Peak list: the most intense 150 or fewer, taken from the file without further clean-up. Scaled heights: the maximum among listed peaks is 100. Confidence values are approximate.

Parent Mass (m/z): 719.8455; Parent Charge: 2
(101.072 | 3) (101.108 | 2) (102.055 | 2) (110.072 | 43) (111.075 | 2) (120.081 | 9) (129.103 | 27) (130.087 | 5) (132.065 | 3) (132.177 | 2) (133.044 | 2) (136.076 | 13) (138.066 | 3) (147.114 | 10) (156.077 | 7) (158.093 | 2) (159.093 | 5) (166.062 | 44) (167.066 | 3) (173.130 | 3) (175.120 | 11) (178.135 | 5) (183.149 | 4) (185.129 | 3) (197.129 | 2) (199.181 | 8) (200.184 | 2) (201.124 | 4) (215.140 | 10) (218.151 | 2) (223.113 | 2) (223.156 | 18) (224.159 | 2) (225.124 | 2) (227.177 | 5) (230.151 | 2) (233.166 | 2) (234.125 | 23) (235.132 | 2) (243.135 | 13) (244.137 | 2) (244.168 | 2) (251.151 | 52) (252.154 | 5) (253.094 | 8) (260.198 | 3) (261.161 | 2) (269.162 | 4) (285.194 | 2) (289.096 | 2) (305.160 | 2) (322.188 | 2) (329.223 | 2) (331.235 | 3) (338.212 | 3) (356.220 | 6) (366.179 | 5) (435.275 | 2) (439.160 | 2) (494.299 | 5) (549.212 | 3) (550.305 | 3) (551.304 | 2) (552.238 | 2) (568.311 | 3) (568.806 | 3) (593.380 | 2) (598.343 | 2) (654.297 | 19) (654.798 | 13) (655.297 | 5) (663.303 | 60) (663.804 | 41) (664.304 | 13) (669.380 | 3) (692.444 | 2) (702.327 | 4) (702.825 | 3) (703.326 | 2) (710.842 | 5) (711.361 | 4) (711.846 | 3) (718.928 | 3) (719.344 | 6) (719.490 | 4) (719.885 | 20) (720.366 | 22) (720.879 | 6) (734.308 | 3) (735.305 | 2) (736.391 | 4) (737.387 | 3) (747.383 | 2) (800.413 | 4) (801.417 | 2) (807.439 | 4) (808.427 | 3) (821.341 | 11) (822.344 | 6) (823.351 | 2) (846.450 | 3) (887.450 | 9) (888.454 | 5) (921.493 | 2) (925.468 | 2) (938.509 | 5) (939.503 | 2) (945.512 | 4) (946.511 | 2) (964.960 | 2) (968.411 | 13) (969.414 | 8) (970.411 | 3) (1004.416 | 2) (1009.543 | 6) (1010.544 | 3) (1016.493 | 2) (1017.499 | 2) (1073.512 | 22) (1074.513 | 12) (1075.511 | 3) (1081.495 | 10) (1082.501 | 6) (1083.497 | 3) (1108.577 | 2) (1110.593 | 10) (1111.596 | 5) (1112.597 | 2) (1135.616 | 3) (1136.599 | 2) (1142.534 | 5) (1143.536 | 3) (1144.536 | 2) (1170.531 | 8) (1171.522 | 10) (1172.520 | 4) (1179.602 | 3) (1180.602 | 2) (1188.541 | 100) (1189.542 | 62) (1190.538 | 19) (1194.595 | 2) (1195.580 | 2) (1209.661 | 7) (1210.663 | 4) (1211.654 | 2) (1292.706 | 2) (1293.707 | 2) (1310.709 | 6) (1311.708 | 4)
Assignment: IHN(deam)GESMAYLFR
Estimated confidence: 0.99
Also possible: nothing close
Calculated mass: 1437.6711 Da
Share of listed intensity explained: 54%
From protein: Phosphoribosyl pyrophosphate synthase-associated protein 1 (Prpsap1, Q9D0M1)
Species: Mus musculus
Order not shown by the fragments: none
Ions assigned:
| m/z | ion |
|---|---|
| 175.120 | y1 |
| 322.188 | y2 |
| 435.275 | y3 |
| 598.343 | y4 |
| 669.380 | y5 |
| 800.413 | y6 |
| 887.450 | y7 |
| 1016.493 | y8 |
| 1073.512 | y9 |
| 1188.541 | y10 |
| 663.303 | y11^2 |
| 251.151 | b2 |
| 366.179 | b3 |
| 552.238 | b5 |
| 1004.416 | b9 |
| 158.093 | y1-NH3 |
| 305.160 | y2-NH3 |
| 1170.531 | y10-H2O |
| 1171.522 | y10-NH3 |
| 654.297 | y11-H2O^2 |
| 223.156 | a2 |
| 710.842 | precursor-H2O^2 |
| 233.166 | internal-LF-CO |
| 253.094 | internal-HN(deam) |
| 261.161 | internal-LF |
| 439.160 | internal-HN(deam)GE |
| 102.055 | imm E |
| 110.072 | imm H |
| 120.081 | imm F |
| 136.076 | imm Y |
| 111.075 | imm H 13C |
| 224.159 | a2 13C |
| 252.154 | b2 13C |
| 654.798 | y11-H2O^2 13C |
| 655.297 | y11-H2O^2 13C2 |
| 663.804 | y11^2 13C |
| 664.304 | y11^2 13C2 |
| 801.417 | y6 13C |
| 888.454 | y7 13C |
| 1017.499 | y8 13C |
| 1074.513 | y9 13C |
| 1075.511 | y9 13C2 |
| 1172.520 | y10-NH3 13C |
| 1189.542 | y10 13C |
| 1190.538 | y10 13C2 |

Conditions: The material is from Mus musculus. The digestion used trypsin. Run on Orbitrap Exploris 480, fragmented with HCD.